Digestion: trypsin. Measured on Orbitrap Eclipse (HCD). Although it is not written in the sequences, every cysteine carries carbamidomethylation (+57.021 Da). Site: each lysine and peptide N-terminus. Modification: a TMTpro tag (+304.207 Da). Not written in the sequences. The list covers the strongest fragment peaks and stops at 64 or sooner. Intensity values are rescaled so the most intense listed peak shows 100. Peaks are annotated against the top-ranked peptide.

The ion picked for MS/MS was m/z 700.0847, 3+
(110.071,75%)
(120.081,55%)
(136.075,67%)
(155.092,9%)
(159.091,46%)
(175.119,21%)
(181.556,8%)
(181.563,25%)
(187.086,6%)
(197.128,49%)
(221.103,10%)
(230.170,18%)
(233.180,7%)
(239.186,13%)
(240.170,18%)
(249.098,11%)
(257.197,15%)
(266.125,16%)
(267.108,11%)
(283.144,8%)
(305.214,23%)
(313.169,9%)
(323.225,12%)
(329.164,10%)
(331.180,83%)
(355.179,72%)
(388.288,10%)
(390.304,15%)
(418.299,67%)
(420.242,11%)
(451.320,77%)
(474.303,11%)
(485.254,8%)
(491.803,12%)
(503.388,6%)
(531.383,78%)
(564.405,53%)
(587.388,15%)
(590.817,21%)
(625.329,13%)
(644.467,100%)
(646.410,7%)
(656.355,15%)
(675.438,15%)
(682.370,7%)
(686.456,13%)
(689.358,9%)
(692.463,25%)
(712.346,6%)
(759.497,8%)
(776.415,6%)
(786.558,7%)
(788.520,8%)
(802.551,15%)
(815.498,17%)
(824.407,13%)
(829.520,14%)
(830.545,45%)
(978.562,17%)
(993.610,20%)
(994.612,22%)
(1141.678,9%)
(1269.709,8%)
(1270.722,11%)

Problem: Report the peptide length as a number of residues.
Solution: 11 amino acid residues.

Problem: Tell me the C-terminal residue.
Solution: K = lysine.

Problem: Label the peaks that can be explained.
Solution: y1+ = 451.320 | y2+ = 564.405 | y3+ = 692.463 | y4+ = 829.520 | b1+ = 418.299 | b2+ = 531.383 | b3+ = 644.467 | b4+ = 830.545 | b5+ = 993.610 | y3-NH3+ = 675.438 | a1+ = 390.304 | a2+ = 503.388 | a4+ = 802.551 | int(EH-H2O) = 249.098 | int(HQ) = 266.125 | int(EH) = 267.108 | imm(H) = 110.071 | imm(F) = 120.081 | imm(Y) = 136.075 | imm(W) = 159.091 | cleaved tag = 305.214 | b5+ isotope = 994.612

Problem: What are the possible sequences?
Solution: LILWYFEHQLK (prob. 99%)